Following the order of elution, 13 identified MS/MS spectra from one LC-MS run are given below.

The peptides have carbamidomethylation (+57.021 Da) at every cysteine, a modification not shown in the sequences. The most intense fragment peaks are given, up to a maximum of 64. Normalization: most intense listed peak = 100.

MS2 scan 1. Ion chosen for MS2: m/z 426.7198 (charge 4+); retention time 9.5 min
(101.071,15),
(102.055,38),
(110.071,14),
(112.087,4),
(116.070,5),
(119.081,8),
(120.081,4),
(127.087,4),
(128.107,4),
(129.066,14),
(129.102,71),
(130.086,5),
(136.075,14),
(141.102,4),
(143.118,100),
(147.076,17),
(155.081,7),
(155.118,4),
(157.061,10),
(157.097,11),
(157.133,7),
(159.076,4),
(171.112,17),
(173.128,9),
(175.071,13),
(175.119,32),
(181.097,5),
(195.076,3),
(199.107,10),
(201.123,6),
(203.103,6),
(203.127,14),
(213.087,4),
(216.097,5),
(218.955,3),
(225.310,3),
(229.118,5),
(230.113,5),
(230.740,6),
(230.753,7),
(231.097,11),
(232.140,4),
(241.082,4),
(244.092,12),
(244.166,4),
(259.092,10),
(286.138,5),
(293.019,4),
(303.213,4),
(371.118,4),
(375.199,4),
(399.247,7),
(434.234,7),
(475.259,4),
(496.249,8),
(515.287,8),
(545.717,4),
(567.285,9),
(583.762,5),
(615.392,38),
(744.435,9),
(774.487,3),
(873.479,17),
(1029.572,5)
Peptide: GISSSNEGVEEPSKKR - good, 90%
PTMs: none
Precursor error: +0.9 ppm
Matched intensity: 39%
Organism: Homo sapiens
Order taken from the database: G1-I2, S3-E7, G8-V9, P12-K14
Interpreted peaks: y1 = 175.119, y2 = 303.213, y5 = 615.392, y6 = 744.435, y7 = 873.479, y9 = 1029.572, y9^2 = 515.287, b2 = 171.112, a2 = 143.118, EGV internal = 286.138, E immonium = 102.055, R-NH3 immonium = 112.087

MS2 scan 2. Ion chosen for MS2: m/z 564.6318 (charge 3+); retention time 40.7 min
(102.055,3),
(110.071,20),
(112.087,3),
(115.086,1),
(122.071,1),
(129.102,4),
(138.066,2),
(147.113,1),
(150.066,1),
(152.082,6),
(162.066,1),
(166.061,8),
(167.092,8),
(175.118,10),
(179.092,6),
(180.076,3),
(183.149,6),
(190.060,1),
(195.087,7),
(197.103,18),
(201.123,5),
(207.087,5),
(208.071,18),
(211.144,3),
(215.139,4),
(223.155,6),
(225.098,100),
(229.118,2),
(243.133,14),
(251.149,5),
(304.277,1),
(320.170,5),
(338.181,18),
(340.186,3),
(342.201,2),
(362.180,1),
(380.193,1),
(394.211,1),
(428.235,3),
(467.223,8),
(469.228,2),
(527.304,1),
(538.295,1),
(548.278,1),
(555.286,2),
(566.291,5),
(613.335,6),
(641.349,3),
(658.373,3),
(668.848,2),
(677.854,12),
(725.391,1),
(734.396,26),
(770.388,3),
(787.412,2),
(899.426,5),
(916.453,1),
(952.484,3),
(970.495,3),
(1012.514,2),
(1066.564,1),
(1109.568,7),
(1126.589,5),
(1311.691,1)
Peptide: SHLEVPLEENVNRR - firm, 99%
PTMs: none
Precursor error: -0.9 ppm
Matched intensity: 81%
Organism: Homo sapiens
Order taken from the database: S1-H2, P6-L7, N10-R13
Interpreted peaks: y1 = 175.118, y5 = 658.373, y6 = 787.412, y6^2 = 394.211, y7 = 916.453, y9 = 1126.589, y10^2 = 613.335, y11^2 = 677.854, y12^2 = 734.396, b2 = 225.098, b3 = 338.181, b4 = 467.223, b5 = 566.291, y3-NH3 = 428.235, y4-NH3 = 527.304, y5-NH3 = 641.349, y6-NH3 = 770.388, y7-NH3 = 899.426, y8-NH3 = 1012.514, y9-NH3 = 1109.568, y9-NH3^2 = 555.286, y11-H2O^2 = 668.848, y12-H2O^2 = 725.391, b2-H2O = 207.087, b3-H2O = 320.170, b5-H2O = 548.278, a2 = 197.103, a5 = 538.295, PL-CO internal = 183.149, EV-CO internal = 201.123, PL internal = 211.144, LE-CO internal = 215.139, HL-CO internal = 223.155, EV internal = 229.118, LE internal = 243.133, HL internal = 251.149, PLE internal = 340.186, LEV internal = 342.201, HLE-H2O internal = 362.180, HLE internal = 380.193, PLEE internal = 469.228, E immonium = 102.055, H immonium = 110.071, R-NH3 immonium = 112.087

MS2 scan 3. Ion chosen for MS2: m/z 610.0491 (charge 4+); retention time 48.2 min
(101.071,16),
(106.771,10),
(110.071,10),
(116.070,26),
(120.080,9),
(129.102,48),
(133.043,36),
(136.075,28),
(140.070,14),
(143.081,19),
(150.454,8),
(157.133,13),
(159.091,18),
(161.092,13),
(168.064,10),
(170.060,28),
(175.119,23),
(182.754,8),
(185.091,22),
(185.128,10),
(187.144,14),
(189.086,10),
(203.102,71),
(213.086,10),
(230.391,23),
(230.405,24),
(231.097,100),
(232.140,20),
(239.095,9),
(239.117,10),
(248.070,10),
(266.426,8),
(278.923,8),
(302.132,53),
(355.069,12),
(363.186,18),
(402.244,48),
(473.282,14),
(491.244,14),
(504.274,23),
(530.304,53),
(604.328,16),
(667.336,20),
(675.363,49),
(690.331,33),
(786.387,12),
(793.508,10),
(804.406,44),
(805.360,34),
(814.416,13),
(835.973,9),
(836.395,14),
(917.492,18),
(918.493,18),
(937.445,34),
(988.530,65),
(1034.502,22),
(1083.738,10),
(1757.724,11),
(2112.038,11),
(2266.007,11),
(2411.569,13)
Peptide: FLREGPNKTGTSCALDCGAGIGR - good, 90%
PTMs: only the fixed ones
Precursor error: +1.4 ppm
Matched intensity: 20%
Organism: Homo sapiens
Order taken from the database: F1-N7, K8-L15, G20-I21
Interpreted peaks: y1 = 175.119, y2 = 232.140, y4 = 402.244, y5 = 473.282, y6 = 530.304, y7 = 690.331, y8 = 805.360, b7 = 814.416, F immonium = 120.080, C(cam) immonium = 133.043

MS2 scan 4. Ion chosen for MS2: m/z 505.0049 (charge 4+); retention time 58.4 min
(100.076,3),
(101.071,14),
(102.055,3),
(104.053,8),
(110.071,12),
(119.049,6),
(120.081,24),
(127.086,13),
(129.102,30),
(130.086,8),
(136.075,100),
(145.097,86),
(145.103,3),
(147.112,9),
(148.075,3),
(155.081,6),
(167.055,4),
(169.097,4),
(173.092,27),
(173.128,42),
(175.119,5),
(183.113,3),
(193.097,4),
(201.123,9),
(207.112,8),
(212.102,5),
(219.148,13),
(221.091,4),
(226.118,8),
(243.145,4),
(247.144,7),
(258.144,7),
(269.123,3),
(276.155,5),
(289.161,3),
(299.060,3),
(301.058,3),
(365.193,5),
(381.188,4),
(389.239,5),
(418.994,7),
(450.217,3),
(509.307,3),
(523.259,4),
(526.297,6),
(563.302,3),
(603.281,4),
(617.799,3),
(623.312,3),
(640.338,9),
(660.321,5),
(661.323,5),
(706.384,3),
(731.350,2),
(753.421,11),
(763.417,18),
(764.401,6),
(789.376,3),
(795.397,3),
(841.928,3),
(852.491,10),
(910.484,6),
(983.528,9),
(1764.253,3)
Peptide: TAYGPNGMNKMVINHLEK - firm, 99%
PTMs: none
Precursor error: -0.8 ppm
Matched intensity: 59%
Organism: Homo sapiens
Order taken from the database: T1-A2, Y3-K10
Interpreted peaks: y1 = 147.112, y2 = 276.155, y3 = 389.239, y4 = 526.297, y5 = 640.338, y6 = 753.421, y7 = 852.491, y8 = 983.528, b2 = 173.092, y1-H2O = 129.102, y1-NH3 = 130.086, y2-H2O = 258.144, y5-NH3 = 623.312, b2-H2O = 155.081, a2 = 145.097, YG-CO internal = 193.097, PN internal = 212.102, YG internal = 221.091, NK internal = 243.145, GPN internal = 269.123, INH internal = 365.193, E immonium = 102.055, M immonium = 104.053, H immonium = 110.071, Y immonium = 136.075

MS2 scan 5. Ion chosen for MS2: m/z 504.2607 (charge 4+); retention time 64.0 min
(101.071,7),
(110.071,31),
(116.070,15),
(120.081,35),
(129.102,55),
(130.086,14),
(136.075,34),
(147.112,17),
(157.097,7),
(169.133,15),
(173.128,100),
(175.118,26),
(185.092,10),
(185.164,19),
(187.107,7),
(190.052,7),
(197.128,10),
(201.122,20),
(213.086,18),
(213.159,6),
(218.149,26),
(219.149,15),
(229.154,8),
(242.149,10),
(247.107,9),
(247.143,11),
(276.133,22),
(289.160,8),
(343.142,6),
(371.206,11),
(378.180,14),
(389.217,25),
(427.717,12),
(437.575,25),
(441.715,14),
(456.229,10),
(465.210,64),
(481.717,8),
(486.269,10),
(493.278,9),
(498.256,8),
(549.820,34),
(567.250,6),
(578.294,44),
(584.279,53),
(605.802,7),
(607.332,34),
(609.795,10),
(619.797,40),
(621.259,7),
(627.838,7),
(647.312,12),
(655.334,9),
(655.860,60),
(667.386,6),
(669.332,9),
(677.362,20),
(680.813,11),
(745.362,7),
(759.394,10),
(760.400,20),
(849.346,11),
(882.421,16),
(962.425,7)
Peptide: ICRDLSHIGDAVVISCAK - firm, 99%
PTMs: only the fixed ones
Precursor error: +0.1 ppm
Matched intensity: 37%
Organism: Homo sapiens
Order taken from the database: I1-S6, G9-D10
Interpreted peaks: y1 = 147.112, y2 = 218.149, y3 = 378.180, y4 = 465.210, y5 = 578.294, y6 = 677.362, b6 = 745.362, b7 = 882.421, b7^2 = 441.715, b8^2 = 498.256, b10^2 = 584.279, b11^2 = 619.797, b12^2 = 669.332, y1-H2O = 129.102, y1-NH3 = 130.086, y2-NH3 = 201.122, H immonium = 110.071

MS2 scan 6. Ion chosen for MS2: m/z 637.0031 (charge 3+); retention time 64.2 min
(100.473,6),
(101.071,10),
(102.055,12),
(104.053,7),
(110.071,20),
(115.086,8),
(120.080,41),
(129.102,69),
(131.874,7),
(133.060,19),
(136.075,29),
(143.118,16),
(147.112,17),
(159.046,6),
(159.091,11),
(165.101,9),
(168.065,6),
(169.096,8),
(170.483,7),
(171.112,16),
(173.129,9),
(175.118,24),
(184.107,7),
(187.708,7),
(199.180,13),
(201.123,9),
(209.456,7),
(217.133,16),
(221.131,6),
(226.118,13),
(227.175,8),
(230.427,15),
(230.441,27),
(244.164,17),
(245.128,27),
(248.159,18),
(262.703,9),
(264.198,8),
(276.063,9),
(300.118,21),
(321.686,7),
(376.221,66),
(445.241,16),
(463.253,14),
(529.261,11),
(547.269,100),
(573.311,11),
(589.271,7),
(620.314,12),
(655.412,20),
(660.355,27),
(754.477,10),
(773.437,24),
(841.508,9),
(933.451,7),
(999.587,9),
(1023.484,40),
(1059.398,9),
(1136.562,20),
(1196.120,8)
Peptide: TRTFNTSTGGLLLPSDTK - good, 90%
PTMs: none
Precursor error: -4.1 ppm
Matched intensity: 42%
Organism: Homo sapiens
Order taken from the database: T1-N5, T6-G10, P14-D16
Interpreted peaks: y1 = 147.112, y2 = 248.159, y5 = 547.269, y6 = 660.355, y7 = 773.437, b5 = 620.314, b10 = 1023.484, b11 = 1136.562, y1-H2O = 129.102, y5-H2O = 529.261, b4-NH3^2 = 245.128, PSD internal = 300.118, F immonium = 120.080

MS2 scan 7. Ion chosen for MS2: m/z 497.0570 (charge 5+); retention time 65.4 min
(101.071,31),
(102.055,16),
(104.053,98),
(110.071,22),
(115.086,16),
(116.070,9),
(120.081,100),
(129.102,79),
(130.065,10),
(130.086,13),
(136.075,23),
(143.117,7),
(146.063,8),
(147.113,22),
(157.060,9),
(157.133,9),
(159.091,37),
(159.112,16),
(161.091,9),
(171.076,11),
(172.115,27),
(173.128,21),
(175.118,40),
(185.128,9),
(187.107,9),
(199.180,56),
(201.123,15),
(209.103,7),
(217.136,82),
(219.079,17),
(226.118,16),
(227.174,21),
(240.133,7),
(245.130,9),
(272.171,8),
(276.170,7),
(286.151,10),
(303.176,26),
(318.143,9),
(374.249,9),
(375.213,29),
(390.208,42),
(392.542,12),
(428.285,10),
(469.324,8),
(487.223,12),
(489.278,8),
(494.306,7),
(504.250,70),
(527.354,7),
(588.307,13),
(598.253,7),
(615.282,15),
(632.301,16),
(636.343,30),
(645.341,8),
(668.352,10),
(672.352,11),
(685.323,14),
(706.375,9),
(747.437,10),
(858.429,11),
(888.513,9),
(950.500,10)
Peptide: MLSTFKELFSEKHASLQNSQR - good, 90%
PTMs: none
Precursor error: +0.2 ppm
Matched intensity: 48%
Organism: Homo sapiens
Order taken from the database: M1-L2, S3-L8, F9-Q17
Interpreted peaks: y1 = 175.118, y2 = 303.176, y3 = 390.208, y4 = 504.250, b2 = 245.130, b8 = 950.500, y2-NH3 = 286.151, y4-NH3 = 487.223, y5-NH3 = 615.282, a2 = 217.136, LS-CO internal = 173.128, LS internal = 201.123, HA internal = 209.103, FK internal = 276.170, Q immonium = 101.071, E immonium = 102.055, M immonium = 104.053, H immonium = 110.071, F immonium = 120.081

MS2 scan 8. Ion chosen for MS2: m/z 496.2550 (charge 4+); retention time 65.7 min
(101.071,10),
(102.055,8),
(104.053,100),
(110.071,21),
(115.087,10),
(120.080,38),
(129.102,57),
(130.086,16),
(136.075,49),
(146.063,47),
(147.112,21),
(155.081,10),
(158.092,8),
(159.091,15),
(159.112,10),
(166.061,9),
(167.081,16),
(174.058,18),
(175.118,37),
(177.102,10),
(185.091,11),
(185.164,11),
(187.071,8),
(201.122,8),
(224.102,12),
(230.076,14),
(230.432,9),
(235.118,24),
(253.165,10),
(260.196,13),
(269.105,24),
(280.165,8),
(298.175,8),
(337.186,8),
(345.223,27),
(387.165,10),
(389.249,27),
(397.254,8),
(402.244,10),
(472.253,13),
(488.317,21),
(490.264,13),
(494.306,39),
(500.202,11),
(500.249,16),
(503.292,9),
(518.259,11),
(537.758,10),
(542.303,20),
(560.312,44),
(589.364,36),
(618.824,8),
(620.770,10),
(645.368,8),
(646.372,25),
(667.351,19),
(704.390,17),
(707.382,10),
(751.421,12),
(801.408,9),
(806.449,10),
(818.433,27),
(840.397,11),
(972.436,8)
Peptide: YGPSLMPGGNKEAWPHIK - good, 90%
PTMs: none
Precursor error: +1.5 ppm
Matched intensity: 38%
Organism: Homo sapiens
Order taken from the database: Y1-L5, G8-E12, A13-W14
Interpreted peaks: y1 = 147.112, y2 = 260.196, y3 = 397.254, y4 = 494.306, y6 = 751.421, y11^2 = 618.824, y12^2 = 667.351, b5 = 518.259, y1-H2O = 129.102, y1-NH3 = 130.086, b4-H2O = 387.165, b5-H2O = 500.249, a5 = 490.264, PSL-H2O internal = 280.165, PSL internal = 298.175, E immonium = 102.055, M immonium = 104.053, H immonium = 110.071, Y immonium = 136.075, W immonium = 159.091

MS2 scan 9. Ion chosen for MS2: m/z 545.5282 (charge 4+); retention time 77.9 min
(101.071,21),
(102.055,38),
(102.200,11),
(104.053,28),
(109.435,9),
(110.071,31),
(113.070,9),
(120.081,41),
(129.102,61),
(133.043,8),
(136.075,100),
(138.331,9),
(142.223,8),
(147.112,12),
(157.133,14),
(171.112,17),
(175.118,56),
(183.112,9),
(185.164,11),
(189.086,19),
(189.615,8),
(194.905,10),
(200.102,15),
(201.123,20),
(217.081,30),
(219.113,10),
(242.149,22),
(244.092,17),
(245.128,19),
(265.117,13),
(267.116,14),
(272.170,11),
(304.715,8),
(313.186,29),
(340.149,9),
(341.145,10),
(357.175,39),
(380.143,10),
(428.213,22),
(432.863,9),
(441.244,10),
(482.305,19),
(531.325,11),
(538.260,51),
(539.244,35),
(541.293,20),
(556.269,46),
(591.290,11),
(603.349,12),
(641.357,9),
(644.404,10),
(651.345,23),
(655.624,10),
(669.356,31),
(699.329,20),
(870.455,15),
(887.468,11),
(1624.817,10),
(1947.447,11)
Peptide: QALQDLLSEYMGNAGRKER - firm, 99%
PTMs: none
Precursor error: -0.7 ppm
Matched intensity: 61%
Organism: Homo sapiens
Order taken from the database: Q1-A2, S8-E9, Y10-M11, G12-E18
Interpreted peaks: y1 = 175.118, y8 = 887.468, y10^2 = 591.290, y12^2 = 699.329, b2 = 200.102, b3 = 313.186, b4 = 441.244, b5 = 556.269, b6 = 669.356, y8-NH3 = 870.455, b5-H2O = 538.260, b5-NH3 = 539.244, b6-H2O = 651.345, a1 = 101.071, a6 = 641.357, LS-H2O internal = 183.112, SE-CO internal = 189.086, LS internal = 201.123, SE internal = 217.081, LQ internal = 242.149, QD internal = 244.092, LQD internal = 357.175, SEY internal = 380.143, ALQD internal = 428.213, E immonium = 102.055, M immonium = 104.053, Y immonium = 136.075

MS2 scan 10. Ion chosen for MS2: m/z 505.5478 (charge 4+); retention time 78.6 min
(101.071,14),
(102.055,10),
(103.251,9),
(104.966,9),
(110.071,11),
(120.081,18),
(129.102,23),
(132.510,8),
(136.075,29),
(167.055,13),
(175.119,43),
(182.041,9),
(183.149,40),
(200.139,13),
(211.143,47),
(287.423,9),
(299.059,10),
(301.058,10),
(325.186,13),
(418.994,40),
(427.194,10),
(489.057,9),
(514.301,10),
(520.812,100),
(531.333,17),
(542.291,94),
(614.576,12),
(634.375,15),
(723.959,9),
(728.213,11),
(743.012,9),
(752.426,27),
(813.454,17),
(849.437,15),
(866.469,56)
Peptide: KEGGLGPLNIPLLADVTRR - good, 90%
PTMs: none
Precursor error: -0.8 ppm
Matched intensity: 63%
Organism: Homo sapiens
Order taken from the database: K1-G6, P7-L8, P11-D15, V16-R18
Interpreted peaks: y1 = 175.119, y4 = 531.333, y9^2 = 520.812, y11^2 = 634.375, b6 = 542.291, b8 = 752.426, b9 = 866.469, y7-NH3 = 813.454, b9-NH3 = 849.437, PL-CO internal = 183.149, PL internal = 211.143, PLN internal = 325.186, E immonium = 102.055

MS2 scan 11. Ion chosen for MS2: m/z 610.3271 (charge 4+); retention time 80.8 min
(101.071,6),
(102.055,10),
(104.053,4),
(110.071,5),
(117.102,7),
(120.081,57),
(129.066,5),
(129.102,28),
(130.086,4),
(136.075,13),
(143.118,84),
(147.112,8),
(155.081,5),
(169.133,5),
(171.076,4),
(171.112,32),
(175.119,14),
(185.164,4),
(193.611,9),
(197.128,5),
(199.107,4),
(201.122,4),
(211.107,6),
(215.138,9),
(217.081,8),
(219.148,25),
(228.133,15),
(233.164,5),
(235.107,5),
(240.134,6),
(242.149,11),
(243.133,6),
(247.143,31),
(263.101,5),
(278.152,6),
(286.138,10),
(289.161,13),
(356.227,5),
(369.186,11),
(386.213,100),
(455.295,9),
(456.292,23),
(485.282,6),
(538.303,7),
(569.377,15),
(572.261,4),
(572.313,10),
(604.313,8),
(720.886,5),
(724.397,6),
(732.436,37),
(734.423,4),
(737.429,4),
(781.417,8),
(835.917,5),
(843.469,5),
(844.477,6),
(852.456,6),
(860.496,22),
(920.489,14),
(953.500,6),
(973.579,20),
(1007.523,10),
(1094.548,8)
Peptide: VQKVALEDDGFRLFFTSVPGGR - good, 90%
PTMs: none
Precursor error: +1.6 ppm
Matched intensity: 36%
Organism: Homo sapiens
Order taken from the database: V1-Q2, A5-E7, G10-T16
Interpreted peaks: y1 = 175.119, y3 = 289.161, y4 = 386.213, y4^2 = 193.611, y5 = 485.282, y6 = 572.313, y13^2 = 720.886, y15^2 = 835.917, b2 = 228.133, b3 = 356.227, b4 = 455.295, y4-NH3 = 369.186, b2-NH3 = 211.107, b4-H2O^2 = 219.148, Q immonium = 101.071, E immonium = 102.055, F immonium = 120.081

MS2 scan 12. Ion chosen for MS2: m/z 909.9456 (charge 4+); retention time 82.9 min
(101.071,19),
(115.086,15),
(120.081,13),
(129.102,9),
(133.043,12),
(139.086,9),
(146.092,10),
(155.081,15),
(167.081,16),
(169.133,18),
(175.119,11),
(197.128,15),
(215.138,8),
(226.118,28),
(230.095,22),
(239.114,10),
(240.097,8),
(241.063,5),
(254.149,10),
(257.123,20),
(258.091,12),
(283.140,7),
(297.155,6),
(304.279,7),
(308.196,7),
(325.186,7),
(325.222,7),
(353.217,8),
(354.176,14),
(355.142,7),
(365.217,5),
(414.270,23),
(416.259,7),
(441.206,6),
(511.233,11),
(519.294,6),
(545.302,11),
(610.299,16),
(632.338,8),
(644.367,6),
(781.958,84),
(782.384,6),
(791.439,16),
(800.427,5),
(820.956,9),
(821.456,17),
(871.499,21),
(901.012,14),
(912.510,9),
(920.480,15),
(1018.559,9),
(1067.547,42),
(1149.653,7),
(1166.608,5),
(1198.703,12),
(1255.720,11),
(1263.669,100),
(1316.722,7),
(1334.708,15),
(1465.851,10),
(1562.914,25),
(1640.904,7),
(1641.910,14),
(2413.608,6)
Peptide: CPPGVVPACHNSKDTVTISGPQAPVFEFVEQLR - good, 90%
PTMs: only the fixed ones
Precursor error: -9.1 ppm
Matched intensity: 41%
Organism: Homo sapiens
Order taken from the database: C1-P2, G4-V5, P7-Q22, Q31-L32
Interpreted peaks: y1 = 175.119, y3 = 416.259, y4 = 545.302, y5 = 644.367, y6 = 791.439, y7 = 920.480, y8 = 1067.547, y9 = 1166.608, y10 = 1263.669, y10^2 = 632.338, y11 = 1334.708, b2 = 258.091, b3 = 355.142, b5 = 511.233, b6 = 610.299, a1 = 133.043, a2 = 230.095, PGV internal = 254.149, GPQ internal = 283.140, PQA internal = 297.155, PGVV internal = 353.217, Q immonium = 101.071, F immonium = 120.081
Likely also present: QQPPLGPSSSLLSLPGLK, 2+, precursor 910.02. Ions: b2 = 257.123, b3 = 354.176, y4 = 414.270, y12 = 1198.703, y13 = 1255.720, y15 = 1465.851, y16 = 1562.914

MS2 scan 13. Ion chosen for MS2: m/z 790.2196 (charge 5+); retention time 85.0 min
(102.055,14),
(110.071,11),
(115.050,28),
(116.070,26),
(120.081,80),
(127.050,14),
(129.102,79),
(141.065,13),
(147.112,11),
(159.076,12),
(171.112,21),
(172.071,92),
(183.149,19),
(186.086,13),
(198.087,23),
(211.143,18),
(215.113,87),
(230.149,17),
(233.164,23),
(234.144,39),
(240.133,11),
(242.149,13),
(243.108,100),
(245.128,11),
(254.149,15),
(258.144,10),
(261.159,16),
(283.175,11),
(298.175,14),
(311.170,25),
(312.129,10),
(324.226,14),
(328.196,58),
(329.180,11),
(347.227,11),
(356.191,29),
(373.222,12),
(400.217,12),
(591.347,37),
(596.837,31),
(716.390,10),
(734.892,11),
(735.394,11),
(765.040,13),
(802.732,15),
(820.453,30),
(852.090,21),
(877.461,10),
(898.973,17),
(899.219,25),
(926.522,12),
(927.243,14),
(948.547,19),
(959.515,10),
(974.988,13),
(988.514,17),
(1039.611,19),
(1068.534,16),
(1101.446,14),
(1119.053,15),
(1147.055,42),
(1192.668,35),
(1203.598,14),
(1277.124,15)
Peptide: GGGALSAVAATKSPIIFIGTGEHIDDFEPFKTQPFISK - good, 90%
PTMs: none
Precursor error: +2.5 ppm
Matched intensity: 80%
Organism: Homo sapiens
Order taken from the database: S6-K12, S13-I16, G19-E22, H23-D26, F27-E28, P29-F30, T32-Q33, P34-F35
Interpreted peaks: y1 = 147.112, y2 = 234.144, y3 = 347.227, y5 = 591.347, y7 = 820.453, y8 = 948.547, y10 = 1192.668, y10^2 = 596.837, y12^2 = 734.892, y16^2 = 974.988, y20^2 = 1147.055, y20^3 = 765.040, y21^2 = 1203.598, y21^3 = 802.732, y22^2 = 1277.124, y26^3 = 988.514, b2 = 115.050, b3 = 172.071, b4 = 243.108, b5 = 356.191, y1-H2O = 129.102, b21-H2O^2 = 926.522, a4 = 215.113, a5 = 328.196, SA-H2O internal = 141.065, SA internal = 159.076, AV internal = 171.112, PI-CO internal = 183.149, GGA internal = 186.086, PI internal = 211.143, TK internal = 230.149, IF-CO internal = 233.164, SAV-H2O internal = 240.133, GAL internal = 242.149, PF internal = 245.128, SAV internal = 258.144, IF internal = 261.159, SPI internal = 298.175, PII internal = 324.226, GALS internal = 329.180, PFK internal = 373.222, E immonium = 102.055, H immonium = 110.071, F immonium = 120.081, y12^2 iso1 = 735.394

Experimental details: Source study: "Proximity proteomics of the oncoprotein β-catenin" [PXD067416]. Source species: Homo sapiens. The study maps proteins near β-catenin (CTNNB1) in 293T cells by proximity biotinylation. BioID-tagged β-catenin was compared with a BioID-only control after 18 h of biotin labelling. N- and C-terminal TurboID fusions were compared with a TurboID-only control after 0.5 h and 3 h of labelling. Sample conditions: strain: HEK293T; material: cells, streptavidin pull-down of biotinylated proteins; treatment: biotin; dose: 500 µM biotin; time: 3 h biotin labelling; medium: DMEM with 10% fetal bovine serum. The digesting enzyme was trypsin. Run on LTQ Orbitrap Velos, fragmented with HCD.